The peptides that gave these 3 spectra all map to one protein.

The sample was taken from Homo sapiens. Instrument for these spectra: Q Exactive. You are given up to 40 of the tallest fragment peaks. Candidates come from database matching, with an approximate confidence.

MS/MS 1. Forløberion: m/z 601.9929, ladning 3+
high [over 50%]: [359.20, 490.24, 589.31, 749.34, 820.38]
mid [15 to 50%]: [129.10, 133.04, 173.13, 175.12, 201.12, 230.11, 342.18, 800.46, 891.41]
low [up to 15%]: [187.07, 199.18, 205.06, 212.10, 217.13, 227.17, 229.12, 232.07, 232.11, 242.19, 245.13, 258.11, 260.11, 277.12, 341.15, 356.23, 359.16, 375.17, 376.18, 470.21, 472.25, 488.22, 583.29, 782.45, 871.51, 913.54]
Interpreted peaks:
* 175.12 = y1 +R
* 359.20 = y3 +PS
* 490.24 = y4 +M
* 589.31 = y5 +V
* 749.34 = y6 +C[Carbamidomethyl]
* 375.17 = y6 2+
* 820.38 = y7 +A
* 891.41 = y8 +A
* 242.19 = b2 +IK
* 356.23 = b3 +N
* 800.46 = b7
* 913.54 = b8 +L
* 245.13 = y2-NH3
* 342.18 = y3-NH3
* 782.45 = b7-H2O
* 173.13 = int. LS-CO
* 201.12 = int. LS
* 212.10 = int. NP
* 232.07 = int. AC[Carbamidomethyl]
* 232.11 = int. C[Carbamidomethyl]V-CO
* 260.11 = int. C[Carbamidomethyl]V
* 472.25 = int. NPFL
* 133.04 = imm. C(cam)
Proposed peptide: IKNPFLSLAAC[Carbamidomethyl]VMPSR (prob. 99%)

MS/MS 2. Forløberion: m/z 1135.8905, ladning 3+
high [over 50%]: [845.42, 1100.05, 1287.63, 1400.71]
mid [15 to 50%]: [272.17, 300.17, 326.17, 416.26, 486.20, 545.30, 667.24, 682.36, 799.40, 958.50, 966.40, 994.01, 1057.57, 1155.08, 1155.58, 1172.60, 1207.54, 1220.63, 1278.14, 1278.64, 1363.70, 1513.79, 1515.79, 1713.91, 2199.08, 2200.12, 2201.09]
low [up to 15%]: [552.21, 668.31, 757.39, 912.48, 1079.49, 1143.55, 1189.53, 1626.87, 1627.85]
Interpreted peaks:
* 416.26 = y4
* 545.30 = y5 +E
* 682.36 = y6 +H
* 845.42 = y7 +Y
* 958.50 = y8 +I
* 1057.57 = y9 +V
* 1172.60 = y10 +D
* 1287.63 = y11 +D
* 1400.71 = y12 +I
* 1513.79 = y13 +L
* 757.39 = y13 2+
* 1626.87 = y14 +L
* 1713.91 = y15 +S
* 994.01 = y17 2+ +LC[Carbamidomethyl]
* 2199.08 = y19 +PD
* 1100.05 = y19 2+
* 1220.63 = y21 2+ +LQ
* 1278.14 = y22 2+ +D
* 300.17 = b2 +LW
* 966.40 = b8
* 1079.49 = b9 +L
* 1207.54 = b10 +Q
* 1155.58 = y10-NH3
* 1155.08 = y20-H2O 2+
* 1143.55 = b10-CH4SO
* 1189.53 = b10-H2O
* 272.17 = a2
* 326.17 = int. PDL
* 486.20 = int. PDLC[Carbamidomethyl]
* 1278.64 = y22 2+ isotope
* 1627.85 = y14 isotope
* 2200.12 = y19 isotope
* 2201.09 = y19 2nd isotope
Proposed peptide: LWSM[Oxidation]M[Oxidation]GLDLQPDLC[Carbamidomethyl]SLLIDDVIYHEAAVR (prob. 99%)

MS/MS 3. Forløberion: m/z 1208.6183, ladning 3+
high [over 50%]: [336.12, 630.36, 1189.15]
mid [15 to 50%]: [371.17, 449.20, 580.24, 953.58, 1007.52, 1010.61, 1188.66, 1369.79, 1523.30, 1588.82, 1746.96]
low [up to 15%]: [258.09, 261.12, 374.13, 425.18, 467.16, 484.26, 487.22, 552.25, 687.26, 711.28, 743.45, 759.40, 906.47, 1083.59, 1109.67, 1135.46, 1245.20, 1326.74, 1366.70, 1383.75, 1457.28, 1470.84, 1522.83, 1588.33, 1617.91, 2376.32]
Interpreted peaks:
* 630.36 = y5
* 743.45 = y6 +I
* 953.58 = y8 +PI
* 1010.61 = y9 +G
* 1109.67 = y10 +V
* 1369.79 = y12 +PY
* 1470.84 = y13 +T
* 1617.91 = y14 +F
* 1083.59 = y19 2+
* 2376.32 = y21 +PI
* 1188.66 = y21 2+
* 1245.20 = y22 2+ +L
* 1383.75 = y24 2+ +NY
* 1457.28 = y25 2+ +F
* 1588.33 = y27 2+ +MM
* 336.12 = b3 +DGY
* 449.20 = b4 +I
* 580.24 = b5 +M
* 711.28 = b6 +M
* 1135.46 = b9 +FNY
* 552.25 = a5
* 258.09 = int. PC[Carbamidomethyl]
* 261.12 = int. PY
* 371.17 = int. IPC[Carbamidomethyl]
* 425.18 = int. FNY
* 484.26 = int. IIPC[Carbamidomethyl]
* 1189.15 = y21 2+ isotope
* 1588.82 = y27 2+ isotope
Proposed peptide: DGYIMMFNYLPITFGDKFTPYVGPIIPC[Carbamidomethyl]ILK (prob. 99%)

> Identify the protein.
Stalled ribosome sensor GCN1 (GCN1, Q92616).